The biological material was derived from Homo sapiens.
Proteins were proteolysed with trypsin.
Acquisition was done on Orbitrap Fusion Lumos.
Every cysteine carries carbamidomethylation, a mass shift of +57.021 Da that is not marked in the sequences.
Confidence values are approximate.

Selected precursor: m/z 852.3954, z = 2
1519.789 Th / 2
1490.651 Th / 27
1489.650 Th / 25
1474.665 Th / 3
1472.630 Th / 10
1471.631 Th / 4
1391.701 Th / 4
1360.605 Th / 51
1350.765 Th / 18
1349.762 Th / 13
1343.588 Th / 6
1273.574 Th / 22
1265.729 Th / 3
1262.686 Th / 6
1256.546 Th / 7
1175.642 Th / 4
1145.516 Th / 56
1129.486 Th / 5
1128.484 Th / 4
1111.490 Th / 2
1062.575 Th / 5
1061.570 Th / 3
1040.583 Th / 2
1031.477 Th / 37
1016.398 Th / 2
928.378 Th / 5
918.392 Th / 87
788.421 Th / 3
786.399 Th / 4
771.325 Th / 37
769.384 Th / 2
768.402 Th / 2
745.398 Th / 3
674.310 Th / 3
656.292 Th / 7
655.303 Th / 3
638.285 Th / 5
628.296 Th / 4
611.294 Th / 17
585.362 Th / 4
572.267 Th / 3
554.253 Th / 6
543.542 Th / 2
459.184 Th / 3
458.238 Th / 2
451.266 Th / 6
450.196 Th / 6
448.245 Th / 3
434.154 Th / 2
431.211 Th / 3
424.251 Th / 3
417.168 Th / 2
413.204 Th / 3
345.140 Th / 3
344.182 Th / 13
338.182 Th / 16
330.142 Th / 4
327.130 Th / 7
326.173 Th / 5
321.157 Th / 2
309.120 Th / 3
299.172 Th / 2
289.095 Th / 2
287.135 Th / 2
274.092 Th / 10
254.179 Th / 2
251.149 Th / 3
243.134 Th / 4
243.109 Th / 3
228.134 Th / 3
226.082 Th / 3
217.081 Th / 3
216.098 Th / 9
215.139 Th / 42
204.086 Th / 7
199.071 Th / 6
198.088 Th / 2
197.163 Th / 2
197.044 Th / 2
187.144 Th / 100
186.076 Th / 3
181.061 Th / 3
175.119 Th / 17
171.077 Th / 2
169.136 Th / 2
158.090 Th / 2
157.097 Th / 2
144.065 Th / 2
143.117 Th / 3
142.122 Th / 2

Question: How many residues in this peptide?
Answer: It has 13 residues.

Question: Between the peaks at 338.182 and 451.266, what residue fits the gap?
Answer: The distance between the peaks is 113.084, which fits the residue mass of leucine or isoleucine (L/I), 113.084.

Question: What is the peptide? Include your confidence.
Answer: TLESQNLFCCLYR
ID confidence: 0.99
Could also be: -

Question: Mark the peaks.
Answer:
ion	m/z
a(2)	187.14
y(6)	918.39
y(8)	1145.52
y(10)	1360.61
b(2)	215.14
y(5)	771.33
y(7)	1031.48
y(11) iso1	1490.65
y(11)	1489.65
y(9)	1273.57
y(4)	611.29
y(1)	175.12
y(2)	338.18
b(3)	344.18
y(11)-NH3	1472.63
int(SQ)	216.10
y(9)-NH3	1256.55
int(ESQ-H2O)	327.13
b(6)-NH3	656.29
y(3)	451.27
y(10)-NH3	1343.59
int(ES-H2O)	199.07
b(3)-H2O	326.17
y(8)-NH3 iso1	1129.49
int(LE)	243.13
y(11)-H2O	1471.63
y(8)-NH3	1128.48
int(SQN)	330.14
b(7)	786.40
int(NL)	228.13
b(4)-H2O	413.20
int(ESQN)	459.18
b(4)	431.21
b(6)-H2O	655.30
int(ES)	217.08
int(ESQ)	345.14
int(QN)	243.11
int(CCL)	434.15
int(SQ-H2O)	198.09
y(2)-NH3	321.16
y(1)-NH3	158.09

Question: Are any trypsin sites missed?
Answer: Zero.